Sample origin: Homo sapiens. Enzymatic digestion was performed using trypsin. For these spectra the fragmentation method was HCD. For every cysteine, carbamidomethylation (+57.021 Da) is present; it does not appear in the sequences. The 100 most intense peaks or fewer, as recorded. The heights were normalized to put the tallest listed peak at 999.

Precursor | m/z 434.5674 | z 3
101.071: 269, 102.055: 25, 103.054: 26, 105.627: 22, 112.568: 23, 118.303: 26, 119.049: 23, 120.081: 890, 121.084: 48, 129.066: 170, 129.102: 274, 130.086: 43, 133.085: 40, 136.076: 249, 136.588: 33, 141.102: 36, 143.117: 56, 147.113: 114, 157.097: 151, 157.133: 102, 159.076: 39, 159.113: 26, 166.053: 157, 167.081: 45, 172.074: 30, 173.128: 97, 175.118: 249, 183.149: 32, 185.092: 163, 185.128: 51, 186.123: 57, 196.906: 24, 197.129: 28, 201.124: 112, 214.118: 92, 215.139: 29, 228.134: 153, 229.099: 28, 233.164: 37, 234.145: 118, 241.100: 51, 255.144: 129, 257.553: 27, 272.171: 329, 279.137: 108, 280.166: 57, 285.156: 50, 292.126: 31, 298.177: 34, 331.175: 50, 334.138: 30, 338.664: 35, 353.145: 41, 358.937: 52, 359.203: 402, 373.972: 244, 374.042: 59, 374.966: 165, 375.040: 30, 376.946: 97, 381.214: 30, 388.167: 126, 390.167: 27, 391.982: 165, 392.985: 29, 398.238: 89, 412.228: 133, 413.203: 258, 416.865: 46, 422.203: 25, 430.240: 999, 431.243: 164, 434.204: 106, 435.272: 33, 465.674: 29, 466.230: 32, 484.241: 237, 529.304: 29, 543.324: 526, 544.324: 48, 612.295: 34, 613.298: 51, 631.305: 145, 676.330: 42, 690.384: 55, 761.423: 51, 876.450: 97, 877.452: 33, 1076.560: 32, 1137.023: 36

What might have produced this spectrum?
1) GAPSLDAFLASPR	99%

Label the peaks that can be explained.
101.071 = a2, 120.081 = imm. F, 121.084 = imm. F 13C, 129.066 = b2, 136.588 = y2^2+, 157.097 = int(PS-28), 157.133 = int(LA-28), 159.076 = int(AS), 167.081 = int(PS-18), 173.128 = int(SL-28), 175.118 = y1, 185.092 = int(PS), 185.128 = int(LA), 201.124 = int(SL), 255.144 = y2-17, 272.171 = y2, 280.166 = int(PSL-18), 298.177 = int(PSL), 334.138 = int(DAF), 359.203 = y3, 381.214 = y7^2+, 412.228 = y4-18, 413.203 = int(PSLD), 430.240 = y4, 431.243 = y4 13C, 484.241 = int(PSLDA), 543.324 = y5, 544.324 = y5 13C, 612.295 = b7, 631.305 = int(PSLDAF), 690.384 = y6, 761.423 = y7, 876.450 = y8, 877.452 = y8 13C, 1076.560 = y10

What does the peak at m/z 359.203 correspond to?
m/z 359.203 is due to y3, that is, the last 3 residues (SPR), charge 1+.

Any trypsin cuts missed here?
No, none.

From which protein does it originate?
Galactose-3-O-sulfotransferase 2 (GAL3ST2, Q9H3Q3), residues 163 to 175.